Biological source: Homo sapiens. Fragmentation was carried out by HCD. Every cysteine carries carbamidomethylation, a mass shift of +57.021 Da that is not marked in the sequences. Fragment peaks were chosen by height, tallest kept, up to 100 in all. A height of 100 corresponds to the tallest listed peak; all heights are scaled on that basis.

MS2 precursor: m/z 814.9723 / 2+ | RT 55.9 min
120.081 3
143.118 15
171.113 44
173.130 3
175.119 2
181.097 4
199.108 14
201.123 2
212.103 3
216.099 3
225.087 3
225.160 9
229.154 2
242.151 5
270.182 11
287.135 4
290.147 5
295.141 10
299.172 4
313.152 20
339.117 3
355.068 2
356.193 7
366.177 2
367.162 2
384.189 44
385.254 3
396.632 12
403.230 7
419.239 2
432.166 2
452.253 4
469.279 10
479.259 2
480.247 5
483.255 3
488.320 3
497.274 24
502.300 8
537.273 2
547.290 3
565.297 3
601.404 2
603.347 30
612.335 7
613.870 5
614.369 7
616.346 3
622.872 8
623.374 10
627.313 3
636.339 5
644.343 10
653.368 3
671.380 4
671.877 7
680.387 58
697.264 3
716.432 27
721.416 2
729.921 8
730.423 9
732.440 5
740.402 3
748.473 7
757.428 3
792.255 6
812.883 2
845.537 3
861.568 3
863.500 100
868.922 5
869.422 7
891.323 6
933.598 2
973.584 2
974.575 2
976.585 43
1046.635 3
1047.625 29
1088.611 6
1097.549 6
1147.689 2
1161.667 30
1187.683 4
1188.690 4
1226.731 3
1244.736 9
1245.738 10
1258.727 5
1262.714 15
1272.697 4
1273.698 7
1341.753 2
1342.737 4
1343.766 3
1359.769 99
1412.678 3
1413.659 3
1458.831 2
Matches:
1. GLVPTNAIFITVLRD, probability 0.99
Modified residues: none
Formula: C75H125N19O21
Monoisotopic mass: 1627.9297 Da
Error: +0.2 ppm
Explained intensity: 73%
Backbone bonds with an ion: 12 of 14
Species: Homo sapiens
Observed mass: 1627.930 Da
Order not shown by the fragments: G1-L2, R14-D15
Interpreted peaks: 290.147 is y2, 403.230 is y3, 502.300 is y4, 603.347 is y5, 716.432 is y6, 863.500 is y7, 976.585 is y8, 1047.625 is y9, 1161.667 is y10, 1262.714 is y11, 1359.769 is y12, 680.387 is y12++, 1458.831 is y13, 729.921 is y13++, 171.113 is b2, 270.182 is b3, 653.368 is b7, 1341.753 is y12-H2O, 1342.737 is y12-NH3, 671.380 is y12-H2O++, 671.877 is y12-NH3++, 565.297 is b6-NH3, 636.339 is b7-NH3, 143.118 is a2, 173.130 is internal-TV-CO, 181.097 is internal-PT-H2O, 199.108 is internal-PT, 201.123 is internal-TV, 216.099 is internal-TN, 287.135 is internal-TNA, 295.141 is internal-PTN-H2O, 299.172 is internal-NAI, 313.152 is internal-PTN, 384.189 is internal-PTNA, 497.274 is internal-PTNAI, 644.343 is internal-PTNAIF, 120.081 is immonium F, 730.423 is y13++ isotope